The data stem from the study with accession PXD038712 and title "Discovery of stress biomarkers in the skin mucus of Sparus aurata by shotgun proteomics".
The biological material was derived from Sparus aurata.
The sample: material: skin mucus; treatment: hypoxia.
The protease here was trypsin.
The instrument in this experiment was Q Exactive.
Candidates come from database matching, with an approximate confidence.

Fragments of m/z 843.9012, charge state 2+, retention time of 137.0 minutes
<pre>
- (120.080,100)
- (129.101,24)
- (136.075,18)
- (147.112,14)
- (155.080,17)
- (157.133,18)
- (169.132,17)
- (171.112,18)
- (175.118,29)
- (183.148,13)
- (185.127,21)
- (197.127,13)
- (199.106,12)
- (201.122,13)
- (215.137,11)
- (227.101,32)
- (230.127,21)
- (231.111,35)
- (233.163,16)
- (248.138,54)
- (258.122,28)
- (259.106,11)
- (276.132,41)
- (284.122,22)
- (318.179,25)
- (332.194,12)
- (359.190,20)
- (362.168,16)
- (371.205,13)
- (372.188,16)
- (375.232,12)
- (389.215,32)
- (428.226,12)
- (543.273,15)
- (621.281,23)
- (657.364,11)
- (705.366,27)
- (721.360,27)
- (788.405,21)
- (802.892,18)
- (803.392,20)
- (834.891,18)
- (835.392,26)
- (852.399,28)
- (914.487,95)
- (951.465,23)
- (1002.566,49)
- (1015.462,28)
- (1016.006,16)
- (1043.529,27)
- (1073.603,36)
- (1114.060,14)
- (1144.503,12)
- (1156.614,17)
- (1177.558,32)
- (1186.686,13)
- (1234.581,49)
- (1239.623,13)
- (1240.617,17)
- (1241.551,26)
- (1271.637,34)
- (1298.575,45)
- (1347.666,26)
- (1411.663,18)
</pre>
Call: QFLGPEYMGAM[Oxidation]ASLR, weak; QFLGPEYM[Oxidation]GAMASLR, weak
Same sequence; the site is what is uncertain.
Fragment annotation (best match):
<pre>
- (120.080,100) <F immonium>
- (129.101,24) <unassigned>
- (136.075,18) <Y immonium>
- (147.112,14) <unassigned>
- (155.080,17) <unassigned>
- (157.133,18) <unassigned>
- (169.132,17) <unassigned>
- (171.112,18) <unassigned>
- (175.118,29) <y1+>
- (183.148,13) <unassigned>
- (185.127,21) <unassigned>
- (197.127,13) <unassigned>
- (199.106,12) <unassigned>
- (201.122,13) <unassigned>
- (215.137,11) <unassigned>
- (227.101,32) <unassigned>
- (230.127,21) <unassigned>
- (231.111,35) <unassigned>
- (233.163,16) <unassigned>
- (248.138,54) <a2+>
- (258.122,28) <b2-H2O+>
- (259.106,11) <b2-NH3+>
- (276.132,41) <b2+>
- (284.122,22) <internal GPE>
- (318.179,25) <unassigned>
- (332.194,12) <unassigned>
- (359.190,20) <unassigned>
- (362.168,16) <unassigned>
- (371.205,13) <b3-H2O+>
- (372.188,16) <b3-NH3+>
- (375.232,12) <y3+>
- (389.215,32) <b3+>
- (428.226,12) <b4-H2O+>
- (543.273,15) <unassigned>
- (621.281,23) <y11++>
- (657.364,11) <y7-CH4SO+>
- (705.366,27) <unassigned>
- (721.360,27) <y7+>
- (788.405,21) <y8-CH4SO+>
- (802.892,18) <unassigned>
- (803.392,20) <unassigned>
- (834.891,18) <precursor-H2O++>
- (835.392,26) <b7+>
- (852.399,28) <y8+>
- (914.487,95) <unassigned>
- (951.465,23) <y9-CH4SO+>
- (1002.566,49) <unassigned>
- (1015.462,28) <y9+>
- (1016.006,16) <unassigned>
- (1043.529,27) <unassigned>
- (1073.603,36) <unassigned>
- (1114.060,14) <unassigned>
- (1144.503,12) <y10+>
- (1156.614,17) <unassigned>
- (1177.558,32) <y11-CH4SO+>
- (1186.686,13) <unassigned>
- (1234.581,49) <y12-CH4SO+>
- (1239.623,13) <unassigned>
- (1240.617,17) <unassigned>
- (1241.551,26) <y11+>
- (1271.637,34) <unassigned>
- (1298.575,45) <y12+>
- (1347.666,26) <y13-CH4SO+>
- (1411.663,18) <y13+>
</pre>
Likely also present: AVFVDLEPSVIDEVR, 2+, precursor 844.45. Ions: b2+ 171.112, b3+ 318.179, y8+ 914.487, y9+ 1043.529, y10+ 1156.614, y11+ 1271.637